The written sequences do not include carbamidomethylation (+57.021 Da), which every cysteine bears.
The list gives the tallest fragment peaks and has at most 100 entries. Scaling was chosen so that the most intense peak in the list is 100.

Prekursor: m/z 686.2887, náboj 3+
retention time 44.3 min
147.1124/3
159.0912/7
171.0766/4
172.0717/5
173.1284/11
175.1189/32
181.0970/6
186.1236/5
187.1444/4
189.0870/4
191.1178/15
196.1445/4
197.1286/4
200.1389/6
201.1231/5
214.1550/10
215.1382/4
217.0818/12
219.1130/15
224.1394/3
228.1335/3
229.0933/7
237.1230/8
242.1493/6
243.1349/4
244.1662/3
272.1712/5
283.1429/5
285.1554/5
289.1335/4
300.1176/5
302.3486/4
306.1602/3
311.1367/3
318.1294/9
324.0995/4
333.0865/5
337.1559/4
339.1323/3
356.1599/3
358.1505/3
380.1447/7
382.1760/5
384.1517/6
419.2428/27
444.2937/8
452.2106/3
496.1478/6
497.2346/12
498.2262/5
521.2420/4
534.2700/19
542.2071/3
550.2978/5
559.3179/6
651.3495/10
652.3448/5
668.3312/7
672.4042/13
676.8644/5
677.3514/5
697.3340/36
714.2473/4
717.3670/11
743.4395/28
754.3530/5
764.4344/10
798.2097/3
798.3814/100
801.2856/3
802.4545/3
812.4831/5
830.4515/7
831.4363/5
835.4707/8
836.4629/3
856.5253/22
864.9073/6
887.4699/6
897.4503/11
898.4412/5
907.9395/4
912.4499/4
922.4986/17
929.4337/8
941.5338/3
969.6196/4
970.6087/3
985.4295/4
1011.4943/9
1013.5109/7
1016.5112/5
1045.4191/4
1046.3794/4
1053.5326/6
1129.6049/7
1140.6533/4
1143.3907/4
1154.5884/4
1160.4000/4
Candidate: FAYCGDSMNNVTYDLMR
Confidence in the match: very strong, 99%
Mods: only the fixed ones
Molecular formula: C87H129N23O29S3
Monoisotopic mass: 2055.8489 Da
Error: -2.2 ppm
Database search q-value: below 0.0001
From protein: ornithine carbamoyltransferase (QR46_4600, A0A132NMX2)
Protein's organism: Giardia duodenalis
Interpreted peaks:
- y1, 175.12
- y2, 306.16
- y3, 419.24
- y4, 534.27
- y5, 697.33
- y6, 798.38
- y7, 897.45
- y8, 1011.49
- b2, 219.11
- b3, 382.18
- b4, 542.21
- b7, 801.29
- b9, 1046.38
- y2-NH3, 289.13
- b10-NH3, 1143.39
- a2, 191.12
- internal CGD, 333.09
- internal TYD, 380.14
- internal YCGD, 496.15

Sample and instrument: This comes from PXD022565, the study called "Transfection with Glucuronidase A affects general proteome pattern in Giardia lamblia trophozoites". The biological source of the sample is Giardia duodenalis assemblage B. The peptides come from proteins digested with trypsin. Fragment spectra were generated by HCD and measured on Q Exactive HF.